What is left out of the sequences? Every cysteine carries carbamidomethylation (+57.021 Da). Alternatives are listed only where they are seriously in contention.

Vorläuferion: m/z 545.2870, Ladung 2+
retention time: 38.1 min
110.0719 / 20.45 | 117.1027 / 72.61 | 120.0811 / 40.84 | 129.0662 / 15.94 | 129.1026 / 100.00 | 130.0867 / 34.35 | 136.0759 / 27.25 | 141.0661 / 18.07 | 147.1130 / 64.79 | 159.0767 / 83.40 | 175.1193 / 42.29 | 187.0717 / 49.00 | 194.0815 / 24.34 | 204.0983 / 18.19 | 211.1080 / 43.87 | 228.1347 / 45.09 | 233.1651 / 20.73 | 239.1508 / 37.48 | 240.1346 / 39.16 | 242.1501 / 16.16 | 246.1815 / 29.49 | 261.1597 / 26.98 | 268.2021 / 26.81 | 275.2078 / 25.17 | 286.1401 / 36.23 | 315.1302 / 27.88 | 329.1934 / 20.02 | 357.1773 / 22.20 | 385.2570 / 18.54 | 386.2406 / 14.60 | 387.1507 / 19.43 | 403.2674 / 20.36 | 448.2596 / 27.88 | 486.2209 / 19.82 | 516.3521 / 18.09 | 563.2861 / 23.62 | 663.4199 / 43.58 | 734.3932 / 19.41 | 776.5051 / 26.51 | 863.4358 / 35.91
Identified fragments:
147.1130  y1 +K
246.1815  y2 +V
448.2596  y4 +AM
563.2861  y5 +D
228.1347  b2 +VQ
357.1773  b3 +E
129.1026  y1-18
130.0867  y1-17
211.1080  b2-17
286.1401  internal AVD
Potential peptides: {"VQEAVDAMVK": 0.99}
Mods: none | Calculated mass: 1088.5536 Da | Intensity explained: 32% | Bonds covered: 6 of 9 | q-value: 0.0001 | Source protein: Protein FAM136A (Fam136a, Q9CR98) | Observed mass: 1088.559 Da | Residues whose order the peaks leave open: V1-Q2, A4-V5, A7-M8
Probably mixed in: DAQLFIQKK/2 at m/z 545.82, with b2 187.0717, y2 275.2078, b3 315.1302, y3 403.2674, y4 516.3521, y5 663.4199, y6 776.5051

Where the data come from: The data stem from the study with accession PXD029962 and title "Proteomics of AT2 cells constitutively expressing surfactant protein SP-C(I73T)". Taxonomy: Mus musculus. Conditions of this sample: strain: C57BL/6J; material: isolated lung alveolar type 2 cells; genotype: wild type (WT/CreERT). Digestion was done with trypsin. Setup: Q Exactive HF, HCD.